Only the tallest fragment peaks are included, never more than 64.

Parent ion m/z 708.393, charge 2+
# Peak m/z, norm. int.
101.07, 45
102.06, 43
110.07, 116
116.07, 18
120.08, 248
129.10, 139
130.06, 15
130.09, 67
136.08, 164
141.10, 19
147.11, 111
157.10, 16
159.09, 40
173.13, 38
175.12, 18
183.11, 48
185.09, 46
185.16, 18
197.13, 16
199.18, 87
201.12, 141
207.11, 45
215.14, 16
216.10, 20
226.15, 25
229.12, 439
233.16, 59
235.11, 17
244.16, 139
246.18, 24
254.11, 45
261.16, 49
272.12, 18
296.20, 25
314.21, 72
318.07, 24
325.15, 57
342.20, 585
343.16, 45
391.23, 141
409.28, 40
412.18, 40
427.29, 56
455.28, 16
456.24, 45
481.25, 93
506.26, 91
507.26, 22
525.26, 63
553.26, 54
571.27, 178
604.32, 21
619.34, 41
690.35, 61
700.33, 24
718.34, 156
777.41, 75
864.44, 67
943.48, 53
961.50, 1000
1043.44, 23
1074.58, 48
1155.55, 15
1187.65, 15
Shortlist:
#1 LDLIP[+15.9949]ASALDFPK (0.50)
#2 something else (0.50)
Measured neutral mass: 1414.771 Da
Fragment assignments:
147.11,y1
244.16,y2
391.23,y3
506.26,y4
619.34,y5
777.41,y7
961.50,y9
481.25,y9^2
1074.58,y10
229.12,b2
342.20,b3
455.28,b4
129.10,y1-H2O
130.09,y1-NH3
226.15,y2-H2O
943.48,y9-H2O
201.12,a2
314.21,a3
427.29,a4
157.10,internal P[+15.9949]A-CO
185.09,internal P[+15.9949]A
254.11,internal P[+15.9949]AS-H2O
272.12,internal P[+15.9949]AS
343.16,internal P[+15.9949]ASA
456.24,internal P[+15.9949]ASAL
571.27,internal P[+15.9949]ASALD
120.08,imm(F)

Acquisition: Derived from Mytilus edulis. Sample details: material: digestive gland mitochondria; extract: phosphoprotein enrichment; treatment: hypoxia-reoxygenation (10 min anoxia, 15 min reoxygenation). Digestion: trypsin. Mass spectrometer used: Q Exactive.